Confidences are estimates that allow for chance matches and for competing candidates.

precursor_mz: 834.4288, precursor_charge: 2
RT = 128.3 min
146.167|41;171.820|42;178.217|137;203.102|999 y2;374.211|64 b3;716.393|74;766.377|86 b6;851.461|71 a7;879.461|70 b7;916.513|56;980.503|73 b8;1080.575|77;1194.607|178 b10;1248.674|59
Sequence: YPLYTQITVDIGTPS (confidence 90%)
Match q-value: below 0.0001
From protein: Beta-1,4-galactosyltransferase 1 (B4GALT1, P15291)
Protein positions: 384-398
Taxon: Homo sapiens
Residues whose order the peaks leave open: Y1-L3, Y4-Q6, V9-D10, I11-T13, P14-S15

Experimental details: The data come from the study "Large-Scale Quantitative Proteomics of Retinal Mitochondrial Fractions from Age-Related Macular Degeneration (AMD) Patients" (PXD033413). Sample origin: Homo sapiens. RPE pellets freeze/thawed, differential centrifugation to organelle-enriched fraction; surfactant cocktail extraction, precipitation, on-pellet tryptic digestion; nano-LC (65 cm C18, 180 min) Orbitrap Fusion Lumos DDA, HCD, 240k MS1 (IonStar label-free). Recorded for this sample: material: retinal pigment epithelium, organelle-enriched fraction; clinical group: early AMD (Minnesota Grading System stage 2). Digestion protease: trypsin. Instrument | Orbitrap Fusion Lumos.